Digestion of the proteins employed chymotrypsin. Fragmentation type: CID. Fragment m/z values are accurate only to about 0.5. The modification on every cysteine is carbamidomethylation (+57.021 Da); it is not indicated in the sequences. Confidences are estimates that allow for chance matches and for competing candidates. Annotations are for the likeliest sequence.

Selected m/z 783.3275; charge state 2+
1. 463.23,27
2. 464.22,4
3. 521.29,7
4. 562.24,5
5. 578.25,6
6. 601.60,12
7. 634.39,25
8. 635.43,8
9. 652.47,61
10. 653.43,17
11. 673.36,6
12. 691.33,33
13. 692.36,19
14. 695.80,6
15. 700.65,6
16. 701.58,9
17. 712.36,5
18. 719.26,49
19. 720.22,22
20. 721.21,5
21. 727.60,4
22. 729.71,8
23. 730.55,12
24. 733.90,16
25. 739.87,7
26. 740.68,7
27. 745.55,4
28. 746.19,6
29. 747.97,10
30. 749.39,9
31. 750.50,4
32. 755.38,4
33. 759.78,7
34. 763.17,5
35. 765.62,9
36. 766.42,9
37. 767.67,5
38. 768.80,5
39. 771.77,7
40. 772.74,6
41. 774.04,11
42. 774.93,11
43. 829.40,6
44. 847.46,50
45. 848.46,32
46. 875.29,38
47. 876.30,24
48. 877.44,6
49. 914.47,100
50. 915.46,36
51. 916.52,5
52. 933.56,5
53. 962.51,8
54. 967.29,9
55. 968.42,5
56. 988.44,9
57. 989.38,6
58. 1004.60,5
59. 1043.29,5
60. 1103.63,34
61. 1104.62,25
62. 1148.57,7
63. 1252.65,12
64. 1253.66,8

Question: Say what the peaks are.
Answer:
m/z 719.26: y5
m/z 875.29: y7
m/z 988.44: y8
m/z 1103.63: y9
m/z 463.23: b4
m/z 578.25: b5
m/z 691.33: b6
m/z 847.46: b8
m/z 962.51: b9
m/z 673.36: b6-H2O
m/z 829.40: b8-H2O
m/z 464.22: b4 13C
m/z 692.36: b6 13C
m/z 720.22: y5 13C
m/z 848.46: b8 13C
m/z 876.30: y7 13C
m/z 989.38: y8 13C
m/z 1104.62: y9 13C

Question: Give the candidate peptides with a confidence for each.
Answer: VDFTDIGVDYCDF
Estimated probability: 0.99
Lower-ranked matches: nothing close